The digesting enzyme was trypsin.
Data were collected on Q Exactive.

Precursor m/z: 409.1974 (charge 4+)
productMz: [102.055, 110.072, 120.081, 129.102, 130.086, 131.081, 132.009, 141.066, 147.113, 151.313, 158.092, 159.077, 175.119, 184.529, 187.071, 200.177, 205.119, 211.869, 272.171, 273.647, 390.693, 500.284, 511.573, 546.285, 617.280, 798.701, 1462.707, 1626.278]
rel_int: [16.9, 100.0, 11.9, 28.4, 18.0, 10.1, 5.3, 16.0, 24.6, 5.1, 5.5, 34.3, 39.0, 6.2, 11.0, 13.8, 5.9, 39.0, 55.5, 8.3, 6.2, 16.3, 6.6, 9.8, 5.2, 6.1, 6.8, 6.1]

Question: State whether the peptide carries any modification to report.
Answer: None to report.

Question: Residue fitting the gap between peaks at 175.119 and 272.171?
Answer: The observed gap, 97.052, agrees with the residue mass of proline (P), 97.053.

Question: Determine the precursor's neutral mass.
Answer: M = (m/z − 1.00728) × 4 = 1632.760 Da.

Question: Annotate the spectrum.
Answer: 175.119 y1; 272.171 y2; 205.119 y3 2+; 546.285 y4; 273.647 y4 2+; 617.280 y10 2+; 511.573 y13 3+; 159.077 b2; 158.092 y1-NH3; 141.066 b2-H2O; 131.081 a2; 187.071 internal-GE; 102.055 imm. E; 110.072 imm. H

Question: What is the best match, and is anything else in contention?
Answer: TGEISREDAEHHPR (secure, 99%)

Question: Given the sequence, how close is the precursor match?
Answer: With a calculated m/z of 409.1974, the error comes to 0.0 ppm.

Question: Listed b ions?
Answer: b2.

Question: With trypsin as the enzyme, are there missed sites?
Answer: missed=1; after R6.